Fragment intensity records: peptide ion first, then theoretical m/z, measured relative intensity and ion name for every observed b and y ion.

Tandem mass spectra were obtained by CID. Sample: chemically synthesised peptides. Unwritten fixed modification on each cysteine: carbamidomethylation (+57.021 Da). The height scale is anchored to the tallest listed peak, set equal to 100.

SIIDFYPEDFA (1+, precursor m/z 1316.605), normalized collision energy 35
(578.246 m/z, 100) y5;
(1227.557 m/z, 51) b10;
(741.309 m/z, 29) y6;
(739.366 m/z, 19) b6;
(1080.488 m/z, 15) b9;
(1116.488 m/z, 6) y9;
(888.377 m/z, 5) y7;
(1003.404 m/z, 4) y8;
(965.461 m/z, 4) b8;
(576.303 m/z, 2) b5;
(836.419 m/z, 2) b7;
(429.234 m/z, 2) b4;
(481.193 m/z, 1) y4

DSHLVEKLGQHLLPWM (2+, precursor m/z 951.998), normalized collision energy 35
(1470.806 m/z, 100) b13;
(433.190 m/z, 36) y3;
(877.473 m/z, 26) b15^2+;
(735.907 m/z, 20) b13^2+;
(1357.722 m/z, 14) b12;
(894.485 m/z, 12) y15^2+;
(546.274 m/z, 8) y4;
(1351.719 m/z, 7) y11;
(681.320 m/z, 7) b6;
(453.209 m/z, 7) b4;
(552.278 m/z, 7) b5;
(922.499 m/z, 6) b8;
(1222.677 m/z, 6) y10;
(784.433 m/z, 6) b14^2+;
(1450.787 m/z, 6) y12;
(850.969 m/z, 6) y14^2+;
(1107.579 m/z, 6) b10;
(796.417 m/z, 5) y6;
(1094.582 m/z, 5) y9;
(981.497 m/z, 5) y8;
(1244.638 m/z, 4) b11;
(336.138 m/z, 4) y2;
(679.365 m/z, 4) b12^2+;
(809.415 m/z, 3) b7;
(340.125 m/z, 3) b3;
(924.476 m/z, 3) y7;
(979.521 m/z, 3) b9;
(1563.872 m/z, 2) y13;
(782.439 m/z, 1) y13^2+;
(659.359 m/z, 1) y5;
(622.823 m/z, 1) b11^2+;
(725.897 m/z, 1) y12^2+;
(461.753 m/z, 1) b8^2+;
(554.293 m/z, 1) b10^2+;
(491.252 m/z, 1) y8^2+;
(676.363 m/z, 1) y11^2+;
(490.264 m/z, 1) b9^2+;
(1567.859 m/z, 1) b14;
(1753.938 m/z, 1) b15

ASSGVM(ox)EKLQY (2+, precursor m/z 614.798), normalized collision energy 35
(524.261 m/z, 100) b10^2+;
(919.455 m/z, 30) b9;
(535.763 m/z, 21) y9^2+;
(827.397 m/z, 21) y6;
(1047.514 m/z, 13) b10;
(460.231 m/z, 11) b9^2+;
(806.371 m/z, 11) b8;
(402.198 m/z, 8) b5;
(310.140 m/z, 7) y2;
(680.361 m/z, 7) y5;
(551.319 m/z, 6) y4;
(492.247 m/z, 5) y8^2+;
(983.487 m/z, 5) y8;
(678.276 m/z, 4) b7;
(549.234 m/z, 4) b6;
(579.279 m/z, 4) y10^2+;
(182.081 m/z, 3) y1;
(423.224 m/z, 3) y3;
(403.689 m/z, 2) b8^2+;
(926.465 m/z, 2) y7;
(1070.519 m/z, 2) y9;
(414.202 m/z, 2) y6^2+;
(463.736 m/z, 1) y7^2+;
(303.130 m/z, 1) b4;
(246.108 m/z, 1) b3;
(1157.551 m/z, 1) y10